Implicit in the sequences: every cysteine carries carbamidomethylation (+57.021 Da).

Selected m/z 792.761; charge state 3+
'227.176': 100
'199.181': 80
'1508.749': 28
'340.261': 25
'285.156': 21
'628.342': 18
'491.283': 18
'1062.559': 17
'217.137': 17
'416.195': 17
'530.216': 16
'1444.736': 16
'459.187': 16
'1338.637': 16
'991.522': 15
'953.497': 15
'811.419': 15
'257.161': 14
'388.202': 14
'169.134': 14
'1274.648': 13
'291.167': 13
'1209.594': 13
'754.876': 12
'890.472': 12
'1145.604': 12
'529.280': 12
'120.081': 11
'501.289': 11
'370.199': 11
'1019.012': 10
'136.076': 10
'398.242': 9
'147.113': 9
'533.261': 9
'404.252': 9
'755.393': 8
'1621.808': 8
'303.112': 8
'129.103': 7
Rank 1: LLIMGGGIIGLEM[+15.9949]ATVYHSLGSK, high, 99%
Monoisotopic mass: 2375.2593 Da
Source protein: Dihydrolipoyl dehydrogenase (lpd, Q9KPF6)
Taxon: Vibrio cholerae
Observed mass: 2375.261 Da
Residues whose order the peaks leave open: G5-I8, G10-L11, V16-Y17, G21-S22
Assignments:
  147.11 y1
  291.17 y3
  404.25 y4
  491.28 y5
  628.34 y6
  890.47 y8
  991.52 y9
  1062.56 y10
  1209.59 y11
  1338.64 y12
  1508.75 y14
  754.88 y14^2
  811.42 y15^2
  953.50 y19^2
  1019.01 y20^2
  227.18 b2
  340.26 b3
  129.10 y1-H2O
  1145.60 y11-CH4SO
  1444.74 y14-CH4SO
  199.18 a2
  285.16 internal GGGI
  303.11 internal MGGG
  136.08 Imm-Y

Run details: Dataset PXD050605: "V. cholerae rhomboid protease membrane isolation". The sample was prepared from Vibrio cholerae O1 biovar El Tor str. N16961. Conditions of this sample: strain: N16961; material: membrane fraction; fraction: gel band 10. Digestion was done with trypsin. Instrument of acquisition: Orbitrap Fusion Lumos.